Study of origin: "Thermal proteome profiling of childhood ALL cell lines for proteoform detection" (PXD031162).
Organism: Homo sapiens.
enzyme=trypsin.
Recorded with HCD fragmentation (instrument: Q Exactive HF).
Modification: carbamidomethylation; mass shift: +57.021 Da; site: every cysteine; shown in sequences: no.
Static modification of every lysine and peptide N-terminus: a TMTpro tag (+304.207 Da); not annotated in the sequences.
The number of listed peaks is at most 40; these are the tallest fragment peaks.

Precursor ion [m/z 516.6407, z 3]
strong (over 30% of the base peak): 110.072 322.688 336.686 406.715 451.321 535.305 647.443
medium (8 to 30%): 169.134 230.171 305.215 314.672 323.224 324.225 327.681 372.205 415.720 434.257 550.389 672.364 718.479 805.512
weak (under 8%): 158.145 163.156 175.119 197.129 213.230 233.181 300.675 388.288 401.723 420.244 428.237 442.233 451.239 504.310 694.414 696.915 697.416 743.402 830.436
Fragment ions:
  451.321 y1
  550.389 y2
  647.443 y3
  324.225 y3++
  718.479 y4
  805.512 y5
  434.257 b1
  535.305 b2
  672.364 b3
  336.686 b3++
  743.402 b4
  372.205 b4++
  830.436 b5
  415.720 b5++
  451.239 b6++
  327.681 b3-H2O++
  406.715 b5-H2O++
  442.233 b6-H2O++
  169.134 internal PV-CO
  197.129 internal PV
  110.072 imm H
  305.215 intact tag
Best candidate: ETHASAPVK
How sure: 0.99
PTMs: only the fixed ones; Calculated mass: 1546.8964 Da; Mass error: +2.5 ppm; Source protein: Hexokinase-2 (HK2, P52789); Protein positions: 502-510; Taxon: Homo sapiens; Order taken from the database: none